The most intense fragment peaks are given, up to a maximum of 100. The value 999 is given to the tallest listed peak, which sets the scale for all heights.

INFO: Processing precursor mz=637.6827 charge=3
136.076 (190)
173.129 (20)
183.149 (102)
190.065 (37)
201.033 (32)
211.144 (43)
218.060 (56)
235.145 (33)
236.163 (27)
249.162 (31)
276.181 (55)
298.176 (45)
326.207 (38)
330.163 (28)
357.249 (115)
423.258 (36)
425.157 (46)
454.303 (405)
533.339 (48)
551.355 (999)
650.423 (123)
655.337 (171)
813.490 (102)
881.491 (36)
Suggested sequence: GC(+57.02)PLSLEDLLYVPPPLK
Match confidence: 90%
Calculated monoisotopic mass: 1910.0223 Da
Explained intensity: 82%
Backbone bonds with an ion: 6 of 16
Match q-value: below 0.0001
Source protein: Calmodulin-regulated spectrin-associated protein 3 (CAMSAP3, Q9P1Y5)
Protein's organism: Homo sapiens
Measured neutral mass: 1910.026 Da
Residues whose order the peaks leave open: G1-C2, P3-L10, P15-K17
Matched peaks:
136.076  imm(Y)
183.149  internal-PL-CO
190.065  a2+
211.144  internal-PL
218.060  b2+
276.181  y5++
298.176  internal-PLS
330.163  internal-SLE
357.249  y3+
454.303  y4+
551.355  y5+
650.423  y6+
813.490  y7+

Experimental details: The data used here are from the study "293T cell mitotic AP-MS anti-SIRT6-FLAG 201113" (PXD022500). The material is from Homo sapiens. The sample: strain: HEK293T; material: cells; treatment: paclitaxel (mitotic arrest); time: mitosis; medium: DMEM with 10% fetal bovine serum; extract: anti-FLAG immunoprecipitation, in-gel digest. The digesting enzyme was trypsin. Spectra from Q Exactive HF, fragmentation method HCD.